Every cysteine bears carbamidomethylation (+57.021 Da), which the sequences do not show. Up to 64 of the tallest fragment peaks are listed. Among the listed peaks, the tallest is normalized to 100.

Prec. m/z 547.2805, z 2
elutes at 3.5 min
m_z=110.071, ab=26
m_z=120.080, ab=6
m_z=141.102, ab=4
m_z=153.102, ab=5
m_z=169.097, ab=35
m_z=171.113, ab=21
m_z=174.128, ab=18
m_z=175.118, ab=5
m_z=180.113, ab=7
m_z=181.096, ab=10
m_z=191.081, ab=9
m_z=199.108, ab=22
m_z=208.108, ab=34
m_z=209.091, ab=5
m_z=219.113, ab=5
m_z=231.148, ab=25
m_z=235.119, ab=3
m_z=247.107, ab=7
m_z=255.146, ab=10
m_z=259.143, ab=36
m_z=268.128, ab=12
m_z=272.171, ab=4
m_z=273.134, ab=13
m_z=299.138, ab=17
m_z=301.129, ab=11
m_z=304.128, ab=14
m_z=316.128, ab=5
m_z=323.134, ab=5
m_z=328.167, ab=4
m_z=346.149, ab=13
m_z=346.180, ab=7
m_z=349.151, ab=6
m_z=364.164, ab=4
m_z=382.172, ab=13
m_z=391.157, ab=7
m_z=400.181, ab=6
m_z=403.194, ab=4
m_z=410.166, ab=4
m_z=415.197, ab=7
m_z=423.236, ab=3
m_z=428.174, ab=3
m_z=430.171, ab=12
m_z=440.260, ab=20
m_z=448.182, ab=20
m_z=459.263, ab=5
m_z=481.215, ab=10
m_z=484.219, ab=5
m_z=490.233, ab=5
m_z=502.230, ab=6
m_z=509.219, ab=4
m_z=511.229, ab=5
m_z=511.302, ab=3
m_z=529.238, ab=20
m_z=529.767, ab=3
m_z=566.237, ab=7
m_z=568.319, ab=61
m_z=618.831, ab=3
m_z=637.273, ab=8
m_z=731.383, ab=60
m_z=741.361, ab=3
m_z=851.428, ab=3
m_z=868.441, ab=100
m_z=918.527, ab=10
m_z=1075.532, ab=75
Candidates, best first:
* QPHYGAPAPR	confident
Theoretical neutral mass: 1092.5465 Da; Mass error: -0.0 ppm; Explained intensity: 48%; Precursor neutral mass: 1092.546 Da; Residues whose order the peaks leave open: Q1-P2, P7-A8
Ion assignments:
110.071 → imm. H
141.102 → internal AP-CO
169.097 → internal AP
175.118 → y1
208.108 → b2-H2O
209.091 → b2-NH3
235.119 → internal PH
255.146 → y2-NH3
272.171 → y2
273.134 → internal HY-CO
301.129 → internal HY
346.149 → b3-NH3
423.236 → y4-NH3
440.260 → y4
509.219 → b4-NH3
511.302 → y5
566.237 → b5-NH3
568.319 → y6
637.273 → b6-NH3
731.383 → y7
868.441 → y8

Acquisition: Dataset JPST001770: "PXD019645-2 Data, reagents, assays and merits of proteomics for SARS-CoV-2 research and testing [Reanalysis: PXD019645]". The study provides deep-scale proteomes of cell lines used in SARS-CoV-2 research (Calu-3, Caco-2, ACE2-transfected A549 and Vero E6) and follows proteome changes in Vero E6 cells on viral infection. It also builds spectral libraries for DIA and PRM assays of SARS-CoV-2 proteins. Proteolysis was carried out with trypsin. The mass spectrometer used for acquisition was Orbitrap Fusion Lumos.